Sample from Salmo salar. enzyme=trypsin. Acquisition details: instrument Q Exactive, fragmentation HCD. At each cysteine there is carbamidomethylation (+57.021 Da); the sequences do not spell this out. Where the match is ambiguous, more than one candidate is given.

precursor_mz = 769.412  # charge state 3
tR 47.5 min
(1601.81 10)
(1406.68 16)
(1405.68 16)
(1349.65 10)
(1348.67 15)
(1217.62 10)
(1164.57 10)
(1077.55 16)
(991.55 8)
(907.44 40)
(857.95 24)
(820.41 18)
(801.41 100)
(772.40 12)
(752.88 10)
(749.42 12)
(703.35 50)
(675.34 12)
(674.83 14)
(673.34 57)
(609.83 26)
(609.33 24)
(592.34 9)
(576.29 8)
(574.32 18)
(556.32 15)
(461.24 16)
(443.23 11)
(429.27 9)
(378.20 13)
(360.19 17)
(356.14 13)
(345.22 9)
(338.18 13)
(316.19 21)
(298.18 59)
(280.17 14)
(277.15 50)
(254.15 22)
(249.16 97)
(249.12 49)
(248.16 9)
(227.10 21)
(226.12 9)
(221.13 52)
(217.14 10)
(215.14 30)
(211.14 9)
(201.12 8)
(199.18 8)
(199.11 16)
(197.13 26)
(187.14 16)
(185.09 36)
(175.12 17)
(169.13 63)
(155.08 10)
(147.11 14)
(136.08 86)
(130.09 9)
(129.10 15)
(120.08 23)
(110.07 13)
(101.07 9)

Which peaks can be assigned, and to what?
imm H = 110.07, imm F = 120.08, imm Y = 136.08, internal-GP = 155.08, internal-PV-CO = 169.13, y1 = 175.12, internal-PS = 185.09, internal-LT-CO = 187.14, internal-PV = 197.13, internal-PT = 199.11, internal-LS = 201.12, internal-IP = 211.14, internal-LT = 215.14, a2 = 249.16, internal-PVG = 254.15, b2 = 277.15, internal-LTT-H2O = 298.18, internal-LTT = 316.19, y2 = 338.18, b3-H2O = 360.19, b3 = 378.20, internal-LTTL = 429.27, b4-H2O = 461.24, b5-H2O = 574.32, y4 = 576.29, b5 = 592.34, y5 = 673.34, y12++ = 674.83, y13++ = 703.35, y14++ = 752.88, y15++ = 801.41, y6 = 820.41, y16++ = 857.95, y7 = 907.44, y9 = 1077.55, y10 = 1164.57, y12 = 1348.67, y13 = 1405.68, y13 M+1 = 1406.68, y15 = 1601.81

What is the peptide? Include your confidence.
YLTTLIPVGPSSGLSFPTHYR
Reliability: 99%
Next best: none

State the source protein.
Zona pellucida sperm-binding protein 4 (LOC106573520, A0A1S3MLW1), residues 431 to 451.

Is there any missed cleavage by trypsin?
Zero.